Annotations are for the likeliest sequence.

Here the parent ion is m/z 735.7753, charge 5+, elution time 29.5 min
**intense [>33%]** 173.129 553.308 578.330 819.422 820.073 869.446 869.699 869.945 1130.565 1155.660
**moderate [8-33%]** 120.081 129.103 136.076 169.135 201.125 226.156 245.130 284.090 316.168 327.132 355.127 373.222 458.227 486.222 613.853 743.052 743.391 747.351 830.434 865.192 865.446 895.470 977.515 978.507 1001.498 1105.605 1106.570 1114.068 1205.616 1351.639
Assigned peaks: 747.35: y_14^2+, 1001.50: y_19^2+, 1114.07: y_21^2+, 743.05: y_21^3+, 869.45: y_24^3+, 201.13: b_2, 129.10: y_1-H2O, 173.13: a_2, 120.08: imm F, 136.08: imm Y, 743.39: y_21^3+ 13C
Likeliest peptide: TVAQQHGLYATFMPKPLQGINGSGMHSNQSLFSK (60%)

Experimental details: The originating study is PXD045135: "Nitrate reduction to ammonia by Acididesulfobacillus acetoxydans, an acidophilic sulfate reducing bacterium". Sample source (organism): Acididesulfobacillus acetoxydans. Sample conditions: strain: DSM 29876; material: cells; medium: anoxic basal medium with glycerol and yeast extract; time: mid-exponential phase; treatment: nitrate as electron acceptor (20 mM nitrate). Proteolysis: trypsin. The mass spectrometer used was Orbitrap Exploris 480, with HCD as the fragmentation method.